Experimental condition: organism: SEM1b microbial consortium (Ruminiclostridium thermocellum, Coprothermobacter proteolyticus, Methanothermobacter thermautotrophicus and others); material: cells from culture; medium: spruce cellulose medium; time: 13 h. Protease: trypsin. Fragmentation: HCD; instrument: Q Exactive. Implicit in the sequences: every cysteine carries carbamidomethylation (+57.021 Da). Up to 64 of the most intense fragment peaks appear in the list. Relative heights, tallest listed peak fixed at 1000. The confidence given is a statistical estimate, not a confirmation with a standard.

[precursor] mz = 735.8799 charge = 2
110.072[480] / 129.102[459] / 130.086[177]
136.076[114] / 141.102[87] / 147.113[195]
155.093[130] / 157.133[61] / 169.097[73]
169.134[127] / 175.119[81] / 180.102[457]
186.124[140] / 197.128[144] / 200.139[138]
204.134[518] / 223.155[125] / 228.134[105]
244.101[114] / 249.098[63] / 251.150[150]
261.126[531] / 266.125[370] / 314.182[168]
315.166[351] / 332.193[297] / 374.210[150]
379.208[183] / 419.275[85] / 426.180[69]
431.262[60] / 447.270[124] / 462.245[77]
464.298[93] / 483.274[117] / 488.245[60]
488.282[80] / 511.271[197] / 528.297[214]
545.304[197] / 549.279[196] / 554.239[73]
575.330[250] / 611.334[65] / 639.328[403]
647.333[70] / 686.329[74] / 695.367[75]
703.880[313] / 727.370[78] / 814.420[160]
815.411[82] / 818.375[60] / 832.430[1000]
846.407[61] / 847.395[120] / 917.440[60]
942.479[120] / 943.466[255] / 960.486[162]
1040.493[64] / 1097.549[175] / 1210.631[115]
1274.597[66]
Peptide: IM[+15.9949]IHQPW[+3.9949]GGVQGK
ID confidence: 90%
Close rivals: none in contention
Calculated mass: 1469.7449 Da
Share of listed intensity explained: 75%
Cleavages seen: 10 of 12
Measured neutral mass: 1469.745 Da
Order not shown by the fragments: I1-M2, P6-W7
Peak annotations: {"110.072": "H immonium", "129.102": "y_1-H2O", "130.086": "y_1-NH3", "147.113": "y_1", "186.124": "y_2-H2O", "197.128": "b_2-CH4SO", "200.139": "internal-VQ-CO", "204.134": "y_2", "223.155": "internal-IH-CO", "228.134": "internal-VQ", "251.150": "internal-IH", "261.126": "b_2", "266.125": "internal-HQ", "314.182": "y_3-H2O", "315.166": "y_3-NH3", "332.193": "y_3", "374.210": "b_3", "379.208": "internal-IHQ", "431.262": "y_4", "447.270": "b_4-CH4SO", "483.274": "a_4", "488.282": "y_5", "511.271": "b_4", "545.304": "y_6", "549.279": "y_10(2+)", "575.330": "b_5-CH4SO", "611.334": "a_5", "639.328": "b_5", "703.880": "p-CH4SO(2+)", "727.370": "p-NH3(2+)", "815.411": "y_8-NH3", "832.430": "y_8", "943.466": "y_9-NH3", "960.486": "y_9", "1040.493": "b_9", "1097.549": "y_10", "1210.631": "y_11"}